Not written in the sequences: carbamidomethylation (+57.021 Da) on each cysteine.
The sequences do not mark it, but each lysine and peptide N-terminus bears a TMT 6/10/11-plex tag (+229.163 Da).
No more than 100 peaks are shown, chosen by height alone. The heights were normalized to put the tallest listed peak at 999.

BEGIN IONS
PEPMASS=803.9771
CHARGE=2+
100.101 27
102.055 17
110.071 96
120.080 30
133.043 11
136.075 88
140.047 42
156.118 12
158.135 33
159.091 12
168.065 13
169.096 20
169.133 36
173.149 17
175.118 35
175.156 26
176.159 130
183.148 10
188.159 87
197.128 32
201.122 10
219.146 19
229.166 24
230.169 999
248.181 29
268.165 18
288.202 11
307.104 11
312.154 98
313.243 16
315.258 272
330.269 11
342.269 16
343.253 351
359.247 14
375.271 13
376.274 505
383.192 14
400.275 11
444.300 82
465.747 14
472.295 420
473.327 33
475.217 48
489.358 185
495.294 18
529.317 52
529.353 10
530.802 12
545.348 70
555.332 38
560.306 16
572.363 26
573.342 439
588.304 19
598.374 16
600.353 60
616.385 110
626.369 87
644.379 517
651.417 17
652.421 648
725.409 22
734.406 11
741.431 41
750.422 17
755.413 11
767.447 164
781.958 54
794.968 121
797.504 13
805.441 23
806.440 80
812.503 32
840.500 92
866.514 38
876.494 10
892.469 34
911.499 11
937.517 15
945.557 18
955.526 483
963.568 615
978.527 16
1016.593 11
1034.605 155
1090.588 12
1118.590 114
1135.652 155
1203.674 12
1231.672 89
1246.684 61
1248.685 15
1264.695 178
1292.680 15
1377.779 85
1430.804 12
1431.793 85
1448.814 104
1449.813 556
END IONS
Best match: IETAPVDYLK
Confidence: very high
Monoisotopic mass: 1605.9384 Da; Error: +0.8 ppm; Explained intensity: 78%; Cleavages seen: 9 of 9; Measured neutral mass: 1605.940 Da
Assigned peaks: 376.274 = y1 +K, 489.358 = y2 +L, 652.421 = y3 +Y, 767.447 = y4 +D, 866.514 = y5 +V, 963.568 = y6 +P, 1034.605 = y7 +A, 1135.652 = y8 +T, 1264.695 = y9 +E, 343.253 = b1 +I, 472.295 = b2 +E, 573.342 = b3 +T, 644.379 = b4 +A, 741.431 = b5 +P, 840.500 = b6 +V, 955.526 = b7 +D, 1118.590 = b8 +Y, 1231.672 = b9 +L, 359.247 = y1-NH3, 750.422 = y4-NH3, 945.557 = y6-H2O, 1016.593 = y7-H2O, 1246.684 = y9-H2O, 555.332 = b3-H2O, 626.369 = b4-H2O, 937.517 = b7-H2O, 315.258 = a1, 444.300 = a2, 545.348 = a3, 616.385 = a4, 812.503 = a6, 1090.588 = a8, 1203.674 = a9, 794.968 = parent-H2O++, 169.096 = internal AP, 169.133 = internal PV-CO, 197.128 = internal PV, 268.165 = internal APV, 312.154 = internal PVD, 383.192 = internal APVD, 475.217 = internal PVDY, 588.304 = internal PVDYL, 102.055 = Imm-E, 136.075 = Imm-Y, 230.169 = whole tag

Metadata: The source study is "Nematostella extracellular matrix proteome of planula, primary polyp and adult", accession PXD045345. This sample is of Nematostella vectensis origin. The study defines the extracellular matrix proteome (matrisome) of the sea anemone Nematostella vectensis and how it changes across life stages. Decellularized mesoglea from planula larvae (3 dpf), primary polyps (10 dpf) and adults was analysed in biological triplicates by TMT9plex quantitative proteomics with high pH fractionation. Conditions of this sample: material: decellularized mesoglea (extracellular matrix). Proteolytic enzyme: trypsin. Mass spectrometer used: Q Exactive.